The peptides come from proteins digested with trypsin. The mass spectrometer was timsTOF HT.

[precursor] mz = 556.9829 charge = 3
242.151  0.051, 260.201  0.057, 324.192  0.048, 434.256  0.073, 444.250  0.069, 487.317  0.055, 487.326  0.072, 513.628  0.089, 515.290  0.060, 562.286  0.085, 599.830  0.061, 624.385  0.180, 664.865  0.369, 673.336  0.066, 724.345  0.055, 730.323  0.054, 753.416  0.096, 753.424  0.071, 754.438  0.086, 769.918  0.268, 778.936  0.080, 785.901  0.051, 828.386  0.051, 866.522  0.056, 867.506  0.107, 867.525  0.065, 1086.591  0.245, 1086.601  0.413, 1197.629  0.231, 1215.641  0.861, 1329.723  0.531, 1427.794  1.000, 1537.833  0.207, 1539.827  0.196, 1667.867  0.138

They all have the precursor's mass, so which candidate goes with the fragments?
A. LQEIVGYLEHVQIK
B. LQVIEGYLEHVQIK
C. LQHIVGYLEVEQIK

LQVIEGYLEHVQIK, choice B. Ion types: b and y; matched: 9 for A, 11 for B and 3 for C.

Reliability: very strong
Assigned peaks:
mz,ion
260.201,y2 +IK
487.326,y4 +VQ
624.385,y5 +H
753.424,y6 +E
866.522,y7 +L
515.290,y8²⁺ +Y
1086.591,y9 +G
1215.641,y10 +E
664.865,y11²⁺ +I
1427.794,y12 +V
242.151,b2 +LQ
1197.629,y10-H2O
1537.833,y13-H2O
769.918,y13-NH3²⁺
324.192,b3-NH3
753.416,b13-NH3²⁺